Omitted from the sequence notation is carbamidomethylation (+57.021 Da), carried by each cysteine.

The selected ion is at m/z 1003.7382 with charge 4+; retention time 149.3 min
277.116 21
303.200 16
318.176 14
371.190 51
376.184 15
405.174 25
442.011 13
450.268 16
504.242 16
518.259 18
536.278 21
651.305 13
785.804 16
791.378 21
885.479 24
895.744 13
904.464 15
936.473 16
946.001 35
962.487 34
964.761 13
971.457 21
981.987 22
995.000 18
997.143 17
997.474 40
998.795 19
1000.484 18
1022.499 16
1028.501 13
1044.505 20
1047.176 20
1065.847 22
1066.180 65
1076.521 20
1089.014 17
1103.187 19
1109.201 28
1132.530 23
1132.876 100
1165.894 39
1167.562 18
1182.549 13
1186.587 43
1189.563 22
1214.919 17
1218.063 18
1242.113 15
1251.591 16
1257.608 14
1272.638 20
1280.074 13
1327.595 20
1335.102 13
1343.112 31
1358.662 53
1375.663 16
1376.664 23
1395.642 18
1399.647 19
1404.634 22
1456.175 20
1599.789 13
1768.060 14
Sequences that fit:
1) IQEFVAEGGGLLIGGHAWHWEQTHPGQNPLTDFAGNK, 0.90
PTMs: none | Calculated monoisotopic mass: 4010.9452 Da | Mass error: -5.4 ppm | Share of listed intensity explained: 38% | Backbone bonds with an ion: 15 of 36 | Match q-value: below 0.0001
Matched peaks:
ion	m/z
y3+	318.18
b3+	371.19
internal EFV	376.18
internal QEF	405.17
internal QEFV	504.24
b4+	518.26
y5+	536.28
y6+	651.31
y24+++	895.74
y9+	962.49
y30+++	1065.85
y30+++ isotope	1066.18
y10+	1076.52
y19++	1089.01
y32+++	1132.53
y11-H2O+	1186.59
y35+++	1257.61
y24++	1343.11
y13+	1358.66
y25++	1399.65
y26++	1456.18

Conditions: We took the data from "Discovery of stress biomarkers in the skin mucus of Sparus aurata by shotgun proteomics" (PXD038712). The sample was obtained from Sparus aurata. Experimental condition: material: skin mucus; treatment: hypoxia. Proteolysis was carried out with trypsin. Instrument | Q Exactive.